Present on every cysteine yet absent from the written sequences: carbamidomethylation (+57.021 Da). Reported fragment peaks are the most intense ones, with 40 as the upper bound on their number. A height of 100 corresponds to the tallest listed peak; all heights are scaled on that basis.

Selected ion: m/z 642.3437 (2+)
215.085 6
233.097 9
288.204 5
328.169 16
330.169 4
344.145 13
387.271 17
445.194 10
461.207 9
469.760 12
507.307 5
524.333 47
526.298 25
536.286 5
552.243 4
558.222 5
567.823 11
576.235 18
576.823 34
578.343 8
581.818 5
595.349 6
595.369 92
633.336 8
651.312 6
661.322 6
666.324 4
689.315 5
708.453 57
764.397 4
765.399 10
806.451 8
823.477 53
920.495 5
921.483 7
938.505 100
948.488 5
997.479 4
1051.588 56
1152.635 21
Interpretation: MTLDDIAHVVR[+14.0157]
Certainty: fairly confident, 85%
Lower-ranked matches: none found
Modifications: methylation on R11; Mass error: +1.9 ppm
Ion assignments: 288.204 y2 +VR[+14.0157], 387.271 y3 +V, 524.333 y4 +H, 595.369 y5 +A, 708.453 y6 +I, 823.477 y7 +D, 938.505 y8 +D, 469.760 y8 2+, 1051.588 y9 +L, 526.298 y9 2+, 1152.635 y10 +T, 576.823 y10 2+, 233.097 b2 +MT, 461.207 b4 +LD, 576.235 b5 +D, 689.315 b6 +I, 507.307 y4-NH3, 578.343 y5-NH3, 806.451 y7-NH3, 920.495 y8-H2O, 921.483 y8-NH3, 567.823 y10-H2O 2+, 215.085 b2-H2O, 328.169 b3-H2O, 558.222 b5-H2O, 661.322 a6, 633.336 prec-H2O 2+, 330.169 int. TLD, 344.145 int. LDD, 445.194 int. TLDD

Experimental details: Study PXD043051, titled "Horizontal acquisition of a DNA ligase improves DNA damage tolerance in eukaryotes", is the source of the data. The sample originates from Adineta vaga. The sample: material: whole animal soluble protein extract. Proteolysis: trypsin. The instrument was timsTOF Pro.